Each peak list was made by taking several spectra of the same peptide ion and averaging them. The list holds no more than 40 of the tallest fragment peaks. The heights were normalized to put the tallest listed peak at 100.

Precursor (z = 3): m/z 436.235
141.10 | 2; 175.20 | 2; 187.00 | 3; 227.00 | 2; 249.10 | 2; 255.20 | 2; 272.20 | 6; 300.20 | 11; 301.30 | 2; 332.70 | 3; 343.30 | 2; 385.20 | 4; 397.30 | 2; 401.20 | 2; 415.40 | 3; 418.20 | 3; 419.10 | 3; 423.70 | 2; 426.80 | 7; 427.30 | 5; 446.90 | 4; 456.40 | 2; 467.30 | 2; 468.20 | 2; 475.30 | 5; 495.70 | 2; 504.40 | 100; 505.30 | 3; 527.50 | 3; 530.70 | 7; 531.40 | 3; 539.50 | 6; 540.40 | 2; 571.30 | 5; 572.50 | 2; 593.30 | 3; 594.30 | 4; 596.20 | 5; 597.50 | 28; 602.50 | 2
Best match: LWDVEHAAPLR - 98%
Formula: C60H91N17O16; Monoisotopic mass: 1305.6830 Da; Explained intensity: 63%; Backbone bonds with an ion: 6 of 10; Organism: Schizosaccharomyces pombe; Stretches of unproven order: V4-H6, P9-R11
Assignments: {"a2": 272.20, "b2": 300.20, "y3": 385.20, "b3": 415.40, "y8++": 446.90, "y4": 456.40, "y9++": 504.40, "y5": 527.50, "y10++": 597.50}

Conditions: Source organism: Schizosaccharomyces pombe. MS/MS fragmentation: CID. Low-resolution MS/MS; allow 0.5 m/z on fragment masses.